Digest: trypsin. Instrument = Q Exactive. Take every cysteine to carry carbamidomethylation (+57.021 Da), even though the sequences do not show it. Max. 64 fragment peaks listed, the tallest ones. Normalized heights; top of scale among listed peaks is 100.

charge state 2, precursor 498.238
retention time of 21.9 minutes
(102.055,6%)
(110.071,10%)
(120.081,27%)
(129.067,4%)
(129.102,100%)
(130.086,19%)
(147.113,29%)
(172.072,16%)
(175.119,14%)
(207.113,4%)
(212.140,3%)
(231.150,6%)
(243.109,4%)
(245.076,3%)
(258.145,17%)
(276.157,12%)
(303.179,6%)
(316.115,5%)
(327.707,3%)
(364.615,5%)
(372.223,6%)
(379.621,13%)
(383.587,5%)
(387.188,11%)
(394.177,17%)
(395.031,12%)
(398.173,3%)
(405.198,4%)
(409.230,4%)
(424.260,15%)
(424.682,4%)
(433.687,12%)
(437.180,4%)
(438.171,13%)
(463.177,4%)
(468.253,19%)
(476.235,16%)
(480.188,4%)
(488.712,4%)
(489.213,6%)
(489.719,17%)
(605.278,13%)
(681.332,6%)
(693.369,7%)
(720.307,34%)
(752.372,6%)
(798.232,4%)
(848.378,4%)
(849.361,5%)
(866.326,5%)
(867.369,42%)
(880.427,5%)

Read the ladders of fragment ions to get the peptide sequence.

Converting the precursor at m/z 498.238 (2+) to neutral mass gives 994.461 Da.

y series from the C-terminal end, starting value H2O + H+ (19.018):
y1 147.113: +128.095 = K
y2 276.157: +129.044 = E
y3 405.198: +129.041 = E
y4 476.235: +71.037 = A
y5 605.278: +129.043 = E
y7 867.369: +262.091 = a gap that may be D + F, or M + M (this step gives no order)
Interval from the last y ion to the full peptide (MH+): 128.10 = K

That gives K<gap 262.091>EAEEK; these steps do not settle the rest.

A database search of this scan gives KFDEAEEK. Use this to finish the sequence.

FD accounts for the 262.091 gap (calc. 262.095).
The whole peptide comes to 994.461 Da, against 994.461 measured.

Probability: 99%
What each peak is:
- 129.102: y1-H2O
- 867.369: y7
- 147.113: y1
- 120.081: F immonium
- 130.086: y1-NH3
- 258.145: y2-H2O
- 489.719: prec-NH3(2+)
- 476.235: y4
- 605.278: y5
- 276.157: y2
- 387.188: y3-H2O
- 102.055: E immonium
- 316.115: internal-DEA
- 849.361: b7
- 405.198: y3